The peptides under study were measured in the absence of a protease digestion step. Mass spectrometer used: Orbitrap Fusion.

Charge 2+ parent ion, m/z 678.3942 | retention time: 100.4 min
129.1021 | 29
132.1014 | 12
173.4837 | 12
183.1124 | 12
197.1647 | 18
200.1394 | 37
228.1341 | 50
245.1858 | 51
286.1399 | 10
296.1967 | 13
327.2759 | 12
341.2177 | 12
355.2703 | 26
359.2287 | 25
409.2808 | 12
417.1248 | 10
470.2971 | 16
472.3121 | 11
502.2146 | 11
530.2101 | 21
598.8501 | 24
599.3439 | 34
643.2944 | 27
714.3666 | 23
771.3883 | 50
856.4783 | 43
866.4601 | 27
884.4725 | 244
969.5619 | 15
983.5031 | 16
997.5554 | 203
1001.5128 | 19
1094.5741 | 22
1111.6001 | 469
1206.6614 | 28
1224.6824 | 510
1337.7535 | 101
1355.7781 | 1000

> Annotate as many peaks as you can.
132.1014: y1, 245.1858: y2, 359.2287: y3, 472.3121: y4, 1001.5128: y9, 355.2703: b3, 470.2971: b4, 599.3439: b5, 714.3666: b6, 771.3883: b7, 884.4725: b8, 997.5554: b9, 1111.6001: b10, 1224.6824: b11, 341.2177: y3-18, 983.5031: y9-18, 866.4601: b8-18, 1094.5741: b10-17, 1206.6614: b11-18, 327.2759: a3, 856.4783: a8, 969.5619: a9, 1355.7781: prec, 200.1394: int LN-28, 228.1341: int LN, 286.1399: int DGL, 417.1248: int DEDG

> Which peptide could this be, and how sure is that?
KIIDEDGLLNLI
Posterior probability: 99%
Competing matches: none

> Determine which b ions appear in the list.
b3, b4, b5, b6, b7, b8, b9, b10 and b11.